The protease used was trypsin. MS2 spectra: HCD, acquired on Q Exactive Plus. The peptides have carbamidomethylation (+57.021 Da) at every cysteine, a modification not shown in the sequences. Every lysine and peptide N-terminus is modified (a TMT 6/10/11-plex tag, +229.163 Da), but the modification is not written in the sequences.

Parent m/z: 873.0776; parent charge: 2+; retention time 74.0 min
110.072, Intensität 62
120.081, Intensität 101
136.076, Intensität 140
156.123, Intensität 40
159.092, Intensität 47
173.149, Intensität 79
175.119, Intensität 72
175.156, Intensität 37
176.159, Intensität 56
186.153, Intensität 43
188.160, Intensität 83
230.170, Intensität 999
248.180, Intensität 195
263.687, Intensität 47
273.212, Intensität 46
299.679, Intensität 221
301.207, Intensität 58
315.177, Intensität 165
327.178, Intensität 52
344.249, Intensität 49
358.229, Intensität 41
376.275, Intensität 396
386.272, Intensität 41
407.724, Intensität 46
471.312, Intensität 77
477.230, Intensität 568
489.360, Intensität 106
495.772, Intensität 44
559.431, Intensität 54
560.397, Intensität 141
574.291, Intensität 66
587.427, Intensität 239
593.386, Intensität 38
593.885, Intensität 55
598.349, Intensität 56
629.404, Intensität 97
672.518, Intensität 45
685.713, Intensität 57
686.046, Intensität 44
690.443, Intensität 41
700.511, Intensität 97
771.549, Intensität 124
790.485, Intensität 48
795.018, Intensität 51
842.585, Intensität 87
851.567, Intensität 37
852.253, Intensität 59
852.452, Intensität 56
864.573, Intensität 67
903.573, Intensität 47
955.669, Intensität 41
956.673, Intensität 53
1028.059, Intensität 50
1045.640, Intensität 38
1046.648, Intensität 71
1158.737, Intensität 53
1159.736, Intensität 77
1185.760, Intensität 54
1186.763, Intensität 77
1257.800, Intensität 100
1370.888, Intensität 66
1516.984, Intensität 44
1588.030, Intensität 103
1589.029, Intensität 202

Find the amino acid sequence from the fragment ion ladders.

Neutral precursor mass: 1744.141 Da, from m/z 873.0776 at charge 2+.

y ions, from the C-terminus, starting at water plus a proton (19.018):
y1 376.275: +357.257 = K(+229.16)
y2 489.360: +113.085 = L/I
y3 560.397: +71.037 = A
y5 790.485: +230.088 = possibly E + T
y6 903.573: +113.088 = L/I
y8 1045.640: +142.067 = a gap consistent with A + A
y9 1158.737: +113.097 = L/I
Whole peptide (MH+) minus the last y ion: 586.41 = K(+229.16) with the terminal +229.16

b ions: N-terminus first, starting mass one proton (1.007):
b1 587.427: +586.420 = K(+229.16) with the terminal +229.16
b2 700.511: +113.084 = L/I
b3 771.549: +71.038 = A
b4 842.585: +71.036 = A
b5 955.669: +113.084 = L/I
b7 1185.760: +230.091 = possibly E + T, or M + V
How far from the last b ion to MH+ minus water? 541.38 = unidentified residues

That gives KLAAL<230.091>ALK; these steps do not settle the rest. Read L as L or I.

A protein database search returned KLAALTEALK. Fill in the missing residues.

Gap 230.091 -> TE (230.090)
The peptide's calculated mass is 1744.143 Da.

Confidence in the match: high, 99%
Peak labels:
376.275 y1+
489.360 y2+
560.397 y3+
790.485 y5+
903.573 y6+
1045.640 y8+
1158.737 y9+
587.427 b1+
700.511 b2+
771.549 b3+
842.585 b4+
955.669 b5+
1185.760 b7+
593.386 b7++
559.431 a1+
672.518 a2+
864.573 parent-NH3++
230.170 cleaved tag
593.885 b7++ M+1
1159.736 y9+ M+1
1186.763 b7+ M+1